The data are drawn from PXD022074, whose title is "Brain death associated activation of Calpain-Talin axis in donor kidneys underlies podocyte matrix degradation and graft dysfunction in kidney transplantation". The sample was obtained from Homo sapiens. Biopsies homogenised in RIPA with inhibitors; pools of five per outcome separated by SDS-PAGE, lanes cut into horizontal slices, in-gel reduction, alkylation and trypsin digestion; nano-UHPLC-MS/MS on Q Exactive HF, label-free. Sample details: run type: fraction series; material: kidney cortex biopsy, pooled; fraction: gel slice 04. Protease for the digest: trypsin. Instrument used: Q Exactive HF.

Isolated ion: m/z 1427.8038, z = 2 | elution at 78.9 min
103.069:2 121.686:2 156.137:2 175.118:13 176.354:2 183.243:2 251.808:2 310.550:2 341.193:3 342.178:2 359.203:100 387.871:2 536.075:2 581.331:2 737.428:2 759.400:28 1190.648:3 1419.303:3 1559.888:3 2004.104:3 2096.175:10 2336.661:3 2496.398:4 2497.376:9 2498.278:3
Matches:
1. (pyro)-QIGSVIRNPEILAIAPVLLDALTDPSR (prob. 0.90)
Precursor error: -1.2 ppm; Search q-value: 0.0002; Source protein: Stalled ribosome sensor GCN1 (GCN1, Q92616); Location: 1564-1590; Precursor neutral mass: 2853.593 Da
Assignments:
mz,ion
175.118,y1
359.203,y3
759.400,y7
581.331,b6
737.428,b7
1190.648,b11
2496.398,b24
341.193,y3-H2O
342.178,y3-NH3